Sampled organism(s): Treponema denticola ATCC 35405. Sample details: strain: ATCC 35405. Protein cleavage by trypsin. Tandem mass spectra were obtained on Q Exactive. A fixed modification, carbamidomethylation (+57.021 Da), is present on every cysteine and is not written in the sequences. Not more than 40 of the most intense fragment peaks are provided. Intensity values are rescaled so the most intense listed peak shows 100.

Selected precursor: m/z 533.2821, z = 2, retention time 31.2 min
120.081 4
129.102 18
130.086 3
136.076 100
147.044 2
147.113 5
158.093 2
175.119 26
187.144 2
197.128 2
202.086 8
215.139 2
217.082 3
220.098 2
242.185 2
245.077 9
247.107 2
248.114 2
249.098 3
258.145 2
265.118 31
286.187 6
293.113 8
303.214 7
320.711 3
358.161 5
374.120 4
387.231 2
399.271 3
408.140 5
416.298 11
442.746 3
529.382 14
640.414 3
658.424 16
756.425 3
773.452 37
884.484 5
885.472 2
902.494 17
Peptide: YEDEIIKR (prob. 99%)
Formula: C47H76N12O16
Theoretical neutral mass: 1064.5502 Da
Error: -0.5 ppm
Intensity explained: 85%
Bonds covered: 7 of 7
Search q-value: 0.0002
Order not fixed by the main ion series: none
Fragment annotation:
120.081 4 unassigned
129.102 18 unassigned
130.086 3 unassigned
136.076 100 immonium Y
147.044 2 unassigned
147.113 5 unassigned
158.093 2 y1-NH3
175.119 26 y1
187.144 2 unassigned
197.128 2 unassigned
202.086 8 unassigned
215.139 2 unassigned
217.082 3 ED-CO internal
220.098 2 unassigned
242.185 2 IK internal
245.077 9 ED internal
247.107 2 unassigned
248.114 2 unassigned
249.098 3 unassigned
258.145 2 unassigned
265.118 31 a2
286.187 6 y2-NH3
293.113 8 b2
303.214 7 y2
320.711 3 y5-H2O(2+)
358.161 5 DEI internal
374.120 4 EDE internal
387.231 2 y6(2+)
399.271 3 y3-NH3
408.140 5 b3
416.298 11 y3
442.746 3 y7-H2O(2+)
529.382 14 y4
640.414 3 y5-H2O
658.424 16 y5
756.425 3 y6-NH3
773.452 37 y6
884.484 5 y7-H2O
885.472 2 y7-NH3
902.494 17 y7